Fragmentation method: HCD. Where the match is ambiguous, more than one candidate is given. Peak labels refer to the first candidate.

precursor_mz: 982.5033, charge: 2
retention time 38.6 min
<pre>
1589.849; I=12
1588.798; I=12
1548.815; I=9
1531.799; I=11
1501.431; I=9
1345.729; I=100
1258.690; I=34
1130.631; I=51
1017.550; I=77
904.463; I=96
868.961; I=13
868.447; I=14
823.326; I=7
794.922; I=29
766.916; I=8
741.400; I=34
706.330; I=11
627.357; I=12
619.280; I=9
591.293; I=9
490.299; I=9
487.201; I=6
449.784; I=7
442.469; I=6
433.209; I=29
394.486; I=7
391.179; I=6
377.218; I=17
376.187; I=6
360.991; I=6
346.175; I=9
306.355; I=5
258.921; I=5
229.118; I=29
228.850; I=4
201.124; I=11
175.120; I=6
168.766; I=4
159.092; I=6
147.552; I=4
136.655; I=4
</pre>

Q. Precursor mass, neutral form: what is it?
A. 1962.992 Da = 2 × (m/z − 1.00728).

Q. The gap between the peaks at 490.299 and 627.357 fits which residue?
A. The gap is 137.058, which matches histidine (H), residue mass 137.059.

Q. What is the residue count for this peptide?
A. Number of residues: 16.

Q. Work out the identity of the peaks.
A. y1 = 175.120; y3 = 377.218; y4 = 490.299; y5 = 627.357; y6 = 741.400; y7 = 904.463; y8 = 1017.550; y9 = 1130.631; y10 = 1258.690; y11 = 1345.729; y12 = 1531.799; y13++ = 794.922; y14++ = 868.447; b2 = 229.118; b3 = 376.187; b4 = 433.209; b5 = 619.280; b6 = 706.330; a2 = 201.124; a5 = 591.293; int. FGW = 391.179; imm(W) = 159.092

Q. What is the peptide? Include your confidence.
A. DLFGWSQLIYNHITTR
Confidence in the match: 99%

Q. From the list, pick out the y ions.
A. y1, y3, y4, y5, y6, y7, y8, y9, y10, y11, y12, y13 and y14.

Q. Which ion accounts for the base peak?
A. m/z 1345.729: y11, the last 11 residues (SQLIYNHITTR), charge 1+.

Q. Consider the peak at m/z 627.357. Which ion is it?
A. m/z 627.357 corresponds to y5, i.e. the last 5 residues (HITTR), charge 1+.